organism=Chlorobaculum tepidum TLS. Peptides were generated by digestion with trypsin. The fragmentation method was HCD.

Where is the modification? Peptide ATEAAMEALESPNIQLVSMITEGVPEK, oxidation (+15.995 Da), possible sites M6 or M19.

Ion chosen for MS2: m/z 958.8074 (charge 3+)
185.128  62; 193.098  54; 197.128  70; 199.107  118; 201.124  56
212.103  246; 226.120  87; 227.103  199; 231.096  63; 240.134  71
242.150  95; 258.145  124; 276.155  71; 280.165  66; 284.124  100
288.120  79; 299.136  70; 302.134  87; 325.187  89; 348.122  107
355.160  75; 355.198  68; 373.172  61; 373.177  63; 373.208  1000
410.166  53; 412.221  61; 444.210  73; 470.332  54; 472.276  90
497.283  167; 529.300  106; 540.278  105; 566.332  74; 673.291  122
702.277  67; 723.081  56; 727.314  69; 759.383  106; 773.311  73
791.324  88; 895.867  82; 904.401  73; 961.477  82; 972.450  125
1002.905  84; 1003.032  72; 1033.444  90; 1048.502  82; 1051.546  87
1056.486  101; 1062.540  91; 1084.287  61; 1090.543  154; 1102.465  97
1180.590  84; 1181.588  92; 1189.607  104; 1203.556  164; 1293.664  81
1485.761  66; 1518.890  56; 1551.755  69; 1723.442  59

The assignment to M6 agrees with b10 at 1033.444, y10 at 1090.543 and y11 at 1189.607, while the assignment to M19 does not. The answer is M6, corresponding to ATEAAM[Oxidation]EALESPNIQLVSMITEGVPEK.

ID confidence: almost certain, 99%
Fragment matches: 185.128 internal-AL; 197.128 internal-VP; 199.107 internal-PE-CO; 212.103 internal-PN; 227.103 internal-PE; 231.096 internal-TE; 242.150 internal-IQ; 258.145 y2-H2O; 276.155 y2; 284.124 b3-H2O; 288.120 internal-TEG; 299.136 internal-SPN; 302.134 b3; 325.187 internal-PNI; 348.122 internal-AM[Oxidation]E; 355.160 b4-H2O; 355.198 y3-H2O; 373.172 b4; 373.208 y3; 412.221 internal-SPNI; 444.210 b5; 472.276 y4; 529.300 y5; 566.332 internal-PNIQL; 702.277 b7-H2O; 759.383 y7; 773.311 b8-H2O; 791.324 b8; 904.401 b9; 1033.444 b10; 1056.486 b11-CH4SO; 1090.543 y10; 1102.465 b11-H2O; 1189.607 y11